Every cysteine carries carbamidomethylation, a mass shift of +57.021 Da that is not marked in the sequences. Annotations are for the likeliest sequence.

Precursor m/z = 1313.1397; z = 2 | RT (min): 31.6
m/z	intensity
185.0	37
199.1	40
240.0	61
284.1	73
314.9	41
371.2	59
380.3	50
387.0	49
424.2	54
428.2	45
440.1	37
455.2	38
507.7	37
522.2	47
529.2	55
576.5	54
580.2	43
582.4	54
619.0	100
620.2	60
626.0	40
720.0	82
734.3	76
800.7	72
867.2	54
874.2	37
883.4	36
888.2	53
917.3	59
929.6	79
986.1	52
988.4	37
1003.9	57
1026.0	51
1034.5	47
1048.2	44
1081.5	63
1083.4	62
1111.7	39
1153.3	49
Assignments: y4 (522.2), y6 (734.3), y9 (1081.5), b3 (284.1)
Rank 1: GIIISGGPNSVYAEDAPSYDPDLFK
Chance of being right: 60%
Close rivals: none

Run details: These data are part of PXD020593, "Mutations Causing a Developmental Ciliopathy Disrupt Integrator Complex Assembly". Organisms in this study: Drosophila melanogaster and Homo sapiens. Sample details: strain: S2. Proteins were subjected to digestion with trypsin. MS used: Orbitrap Fusion. Expect fragment mass errors of up to 0.5 m/z.